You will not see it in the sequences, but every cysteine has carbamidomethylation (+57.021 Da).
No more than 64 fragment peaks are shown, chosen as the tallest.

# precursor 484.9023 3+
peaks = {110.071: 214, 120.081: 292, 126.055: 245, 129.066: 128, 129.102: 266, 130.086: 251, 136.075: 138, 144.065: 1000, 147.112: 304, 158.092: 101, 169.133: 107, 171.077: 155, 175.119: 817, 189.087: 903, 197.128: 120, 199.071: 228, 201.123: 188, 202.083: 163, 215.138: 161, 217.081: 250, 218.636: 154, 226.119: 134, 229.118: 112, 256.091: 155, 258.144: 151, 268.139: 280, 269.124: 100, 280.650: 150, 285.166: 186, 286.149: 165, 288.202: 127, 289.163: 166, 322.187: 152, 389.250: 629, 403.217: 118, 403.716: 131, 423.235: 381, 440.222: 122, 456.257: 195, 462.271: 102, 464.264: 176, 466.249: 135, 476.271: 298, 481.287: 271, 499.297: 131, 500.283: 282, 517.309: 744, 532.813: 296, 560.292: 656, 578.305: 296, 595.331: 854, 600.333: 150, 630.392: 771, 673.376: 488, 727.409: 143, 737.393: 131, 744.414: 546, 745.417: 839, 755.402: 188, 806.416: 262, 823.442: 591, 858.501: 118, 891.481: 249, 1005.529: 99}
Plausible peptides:
1. DTGSSNFALHTFR (99%)
Theoretical neutral mass: 1451.6793 Da | Intensity explained: 31% | Bonds covered: 9 of 12 | Observed mass: 1451.685 Da
Fragment assignments:
110.071  imm H
120.081  imm F
158.092  y1-NH3
175.119  y1
189.087  a2
199.071  b2-H2O
217.081  b2
256.091  b3-H2O
280.650  y4(2+)
322.187  y2
423.235  y3
560.292  y4
673.376  y5
744.414  y6
891.481  y7
1005.529  y8

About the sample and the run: Protease used: trypsin. MS2 spectra: HCD, acquired on Q Exactive.